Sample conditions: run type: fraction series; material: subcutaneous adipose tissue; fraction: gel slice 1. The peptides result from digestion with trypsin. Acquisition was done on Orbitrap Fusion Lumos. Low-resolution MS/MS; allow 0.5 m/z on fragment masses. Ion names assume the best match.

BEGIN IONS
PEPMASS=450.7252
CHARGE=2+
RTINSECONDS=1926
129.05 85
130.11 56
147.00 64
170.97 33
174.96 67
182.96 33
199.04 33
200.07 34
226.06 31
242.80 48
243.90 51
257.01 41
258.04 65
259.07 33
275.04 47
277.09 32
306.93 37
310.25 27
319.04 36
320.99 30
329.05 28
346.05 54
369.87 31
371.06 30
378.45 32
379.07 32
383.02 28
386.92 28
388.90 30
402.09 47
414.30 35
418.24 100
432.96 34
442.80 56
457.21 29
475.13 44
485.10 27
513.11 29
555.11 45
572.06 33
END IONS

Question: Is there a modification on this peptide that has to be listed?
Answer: No, there is none to report.

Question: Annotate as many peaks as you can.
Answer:
- 147.00: y1+
- 275.04: y3+
- 346.05: y4+
- 475.13: y5+
- 572.06: y6+
- 329.05: b3+
- 555.11: b5+
- 200.07: y2-H2O+
- 257.01: y3-H2O+
- 457.21: y5-H2O+
- 182.96: b2-H2O+

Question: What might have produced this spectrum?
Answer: EAQPEAGAK (98%)

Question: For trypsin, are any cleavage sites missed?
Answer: None present.

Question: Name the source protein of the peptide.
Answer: Leukocyte receptor cluster member 9 (LENG9, Q96B70), residues 74 to 82.